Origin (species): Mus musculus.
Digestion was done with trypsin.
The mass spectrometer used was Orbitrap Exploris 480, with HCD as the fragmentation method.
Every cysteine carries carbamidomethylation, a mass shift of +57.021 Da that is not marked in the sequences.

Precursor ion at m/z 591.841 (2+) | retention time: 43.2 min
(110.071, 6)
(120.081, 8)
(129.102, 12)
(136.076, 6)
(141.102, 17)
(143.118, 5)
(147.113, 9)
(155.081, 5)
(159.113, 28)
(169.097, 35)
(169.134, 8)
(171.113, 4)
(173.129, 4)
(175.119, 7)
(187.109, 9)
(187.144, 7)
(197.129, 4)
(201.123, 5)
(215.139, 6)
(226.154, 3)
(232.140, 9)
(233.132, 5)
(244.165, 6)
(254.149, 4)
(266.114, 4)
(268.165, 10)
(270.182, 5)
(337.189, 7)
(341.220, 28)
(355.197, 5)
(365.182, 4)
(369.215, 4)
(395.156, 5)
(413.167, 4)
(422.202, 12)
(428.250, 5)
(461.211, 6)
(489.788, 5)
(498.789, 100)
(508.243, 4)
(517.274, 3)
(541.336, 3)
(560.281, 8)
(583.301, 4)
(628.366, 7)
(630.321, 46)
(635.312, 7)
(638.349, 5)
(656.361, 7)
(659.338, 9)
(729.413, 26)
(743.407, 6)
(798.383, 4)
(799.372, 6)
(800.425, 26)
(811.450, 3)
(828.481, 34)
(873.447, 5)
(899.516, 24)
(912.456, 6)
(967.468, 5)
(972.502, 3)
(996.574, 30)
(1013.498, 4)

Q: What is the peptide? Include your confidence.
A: SVPAVTSLSPPK
Certainty: 99%

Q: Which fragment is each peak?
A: 498.789: y10++, 169.097: b2-H2O, 828.481: y8, 996.574: y10, 159.113: a2, 341.220: y3, 729.413: y7, 899.516: y9, 129.102: y1-H2O, 268.165: int VPA, 187.109: b2, 147.113: y1, 169.134: int VP-CO, 628.366: y6, 337.189: b4-H2O, 244.165: y2, 428.250: y4, 143.118: int AV-CO, 201.123: int VT, 489.788: y10-H2O++, 355.197: b4, 369.215: int PAVT, 197.129: int VP, 173.129: int VT-CO, 171.113: int AV, 226.154: y2-H2O, 541.336: y5, 811.450: y8-NH3